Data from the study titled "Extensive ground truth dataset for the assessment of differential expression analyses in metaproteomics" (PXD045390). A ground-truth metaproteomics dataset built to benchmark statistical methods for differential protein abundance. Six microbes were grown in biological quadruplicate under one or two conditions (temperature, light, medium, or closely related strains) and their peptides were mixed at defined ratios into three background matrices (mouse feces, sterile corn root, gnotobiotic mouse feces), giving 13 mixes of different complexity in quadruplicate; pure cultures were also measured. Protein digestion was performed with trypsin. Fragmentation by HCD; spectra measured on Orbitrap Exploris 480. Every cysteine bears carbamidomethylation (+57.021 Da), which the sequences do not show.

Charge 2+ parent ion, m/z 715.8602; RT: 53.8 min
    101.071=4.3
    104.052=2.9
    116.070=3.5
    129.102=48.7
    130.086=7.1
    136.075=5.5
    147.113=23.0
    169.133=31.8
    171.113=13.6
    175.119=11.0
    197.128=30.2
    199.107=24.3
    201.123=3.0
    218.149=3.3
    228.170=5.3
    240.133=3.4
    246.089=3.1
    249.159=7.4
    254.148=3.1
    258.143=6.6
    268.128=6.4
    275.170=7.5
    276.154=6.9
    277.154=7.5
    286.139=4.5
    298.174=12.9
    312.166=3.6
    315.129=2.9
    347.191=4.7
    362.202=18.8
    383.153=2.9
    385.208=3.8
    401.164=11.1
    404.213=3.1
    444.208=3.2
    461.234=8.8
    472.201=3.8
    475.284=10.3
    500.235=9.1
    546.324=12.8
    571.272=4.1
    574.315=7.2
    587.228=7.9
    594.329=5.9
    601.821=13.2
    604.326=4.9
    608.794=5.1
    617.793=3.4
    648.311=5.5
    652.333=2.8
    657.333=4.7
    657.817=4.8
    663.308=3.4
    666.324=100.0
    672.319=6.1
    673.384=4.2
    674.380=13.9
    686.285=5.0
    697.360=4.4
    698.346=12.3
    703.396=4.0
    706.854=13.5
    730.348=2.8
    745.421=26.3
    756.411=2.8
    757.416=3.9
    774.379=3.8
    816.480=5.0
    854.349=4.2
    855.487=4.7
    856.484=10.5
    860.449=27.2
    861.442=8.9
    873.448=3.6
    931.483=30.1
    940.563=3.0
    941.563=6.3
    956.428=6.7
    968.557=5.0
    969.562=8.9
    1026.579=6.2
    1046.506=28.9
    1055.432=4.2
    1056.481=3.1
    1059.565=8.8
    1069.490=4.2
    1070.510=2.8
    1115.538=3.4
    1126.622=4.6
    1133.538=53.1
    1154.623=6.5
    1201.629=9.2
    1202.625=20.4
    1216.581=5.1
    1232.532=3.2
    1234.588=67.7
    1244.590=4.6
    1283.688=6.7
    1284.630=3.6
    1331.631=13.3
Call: VPTSDADAQALSGAK
Reliability: confident
Lower-ranked matches: n/a
Elemental formula: C59H99N17O24
Precursor error: +0.7 ppm
Cleavages seen: 14 of 14
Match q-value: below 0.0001
Observed mass: 1429.706 Da
Residues whose order the peaks leave open: none
Fragment matches: 666.324 (y14(2+)), 1234.588 (y13), 1133.538 (y12), 129.102 (y1-H2O), 169.133 (a2), 197.128 (b2), 931.483 (y10), 1046.506 (y11), 860.449 (y9), 745.421 (y8), 199.107 (PT internal), 147.113 (y1), 362.202 (y4), 674.380 (y7), 171.113 (PT-CO internal), 706.854 (precursor-H2O(2+)), 1331.631 (y14), 298.174 (b3), 546.324 (y6), 401.164 (PTSD internal), 475.284 (y5), 500.235 (b5), 587.228 (PTSDAD internal), 275.170 (y3), 130.086 (y1-NH3), 956.428 (b10), 258.143 (y3-NH3), 268.128 (PTS-H2O internal), 608.794 (y13-H2O(2+)), 1216.581 (y13-H2O), 657.817 (y14-NH3(2+)), 286.139 (PTS internal), 101.071 (immonium Q), 571.272 (b6), 472.201 (PTSDA internal), 385.208 (b4), 1115.538 (y12-H2O), 617.793 (y13(2+)), 218.149 (y2), 201.123 (y2-NH3), 315.129 (DAQ internal)
Likely co-fragmented peptide: FRGQPVAVIGQEK [z=2] - 276.154 (y2), 404.213 (y3), 461.234 (y4), 574.315 (y5), 673.384 (y6), 756.411 (b7), 855.487 (b8)